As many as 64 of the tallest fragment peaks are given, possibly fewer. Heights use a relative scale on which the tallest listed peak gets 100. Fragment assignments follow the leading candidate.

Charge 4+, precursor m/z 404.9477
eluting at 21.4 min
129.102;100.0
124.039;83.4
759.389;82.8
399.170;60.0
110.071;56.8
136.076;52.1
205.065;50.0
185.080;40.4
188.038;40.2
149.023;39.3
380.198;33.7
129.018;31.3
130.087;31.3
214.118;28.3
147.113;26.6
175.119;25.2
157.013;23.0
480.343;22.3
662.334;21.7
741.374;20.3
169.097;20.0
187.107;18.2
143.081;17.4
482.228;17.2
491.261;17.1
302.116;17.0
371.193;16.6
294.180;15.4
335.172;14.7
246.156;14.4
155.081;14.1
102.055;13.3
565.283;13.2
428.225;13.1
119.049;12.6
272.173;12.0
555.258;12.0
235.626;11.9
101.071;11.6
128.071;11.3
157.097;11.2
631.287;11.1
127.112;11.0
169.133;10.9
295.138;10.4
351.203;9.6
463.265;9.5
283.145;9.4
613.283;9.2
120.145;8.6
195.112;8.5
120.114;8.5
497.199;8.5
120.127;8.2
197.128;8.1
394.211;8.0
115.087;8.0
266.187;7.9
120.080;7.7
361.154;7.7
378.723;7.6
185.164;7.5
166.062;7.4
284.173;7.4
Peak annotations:
147.113 → y1 +K
284.173 → y2 +H
428.225 → y4 +GS
565.283 → y5 +H
283.145 → y5++
662.334 → y6 +P
759.389 → y7 +P
380.198 → y7++
482.228 → y9++ +GM[+15.9949]
205.065 → b2 +GM[+15.9949]
302.116 → b3 +P
399.170 → b4 +P
555.258 → b6 +VG
129.102 → y1-H2O
130.087 → y1-NH3
741.374 → y7-H2O
371.193 → y7-H2O++
335.172 → b4-CH4SO
491.261 → b6-CH4SO
214.118 → internal GVG
294.180 → internal PPV
351.203 → internal PPVG
361.154 → internal GVGM[+15.9949]
613.283 → internal PPHGSH
110.071 → imm. H
Sequence: GM[+15.9949]PPVGVGM[+15.9949]PPHGSHK
Estimated confidence: very strong, 99%
Bonds covered: 11 of 15
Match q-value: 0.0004
Neutral mass: 1615.762 Da
Residues whose order the peaks leave open: G1-M2, V5-G6, G8-M9, G13-S14

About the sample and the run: This one is from Drosophila melanogaster. The enzyme used for digestion was trypsin. Spectra from Q Exactive, fragmentation method HCD.